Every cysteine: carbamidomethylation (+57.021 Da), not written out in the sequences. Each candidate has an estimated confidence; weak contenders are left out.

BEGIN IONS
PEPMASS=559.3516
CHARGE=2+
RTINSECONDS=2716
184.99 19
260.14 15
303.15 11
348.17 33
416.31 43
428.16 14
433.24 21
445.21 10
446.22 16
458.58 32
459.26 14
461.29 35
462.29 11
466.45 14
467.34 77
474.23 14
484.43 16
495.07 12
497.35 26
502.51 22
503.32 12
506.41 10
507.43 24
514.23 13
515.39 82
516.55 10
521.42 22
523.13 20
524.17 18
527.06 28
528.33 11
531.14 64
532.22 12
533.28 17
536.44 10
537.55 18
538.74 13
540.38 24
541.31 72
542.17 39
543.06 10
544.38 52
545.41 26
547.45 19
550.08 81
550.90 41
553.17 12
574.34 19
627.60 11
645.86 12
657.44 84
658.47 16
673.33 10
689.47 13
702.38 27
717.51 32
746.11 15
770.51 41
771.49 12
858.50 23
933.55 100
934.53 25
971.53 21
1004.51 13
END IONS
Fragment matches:
y2 +LK: 260.14
y4 +GV: 416.31
y5 +Q: 544.38
y6 +L: 657.44
y7 +I: 770.51
y8 +Y: 933.55
y8++: 467.34
y9 +A: 1004.51
b2 +IA: 184.99
b3 +Y: 348.17
b4 +I: 461.29
b5 +L: 574.34
b6 +Q: 702.38
b8 +GV: 858.50
b9 +L: 971.53
a4: 433.24
precursor-H2O++: 550.08
b4 isotope: 462.29
y6 isotope: 658.47
y7 isotope: 771.49
y8 isotope: 934.53
First choice: IAYILQGVLK
Match confidence: near certain
Other possibilities: none
Mods: none; Precursor mass error: -1.8 ppm; Intensity explained: 45%; Bond coverage: 8 of 9; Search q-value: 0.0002

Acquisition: Recorded for this sample: run type: standard; material: synthetic tryptic peptide pool. Note that the data were acquired on Orbitrap Fusion ETD with CID fragmentation. Expect fragment mass errors of up to 0.5 m/z. The sample consists of synthetic peptides.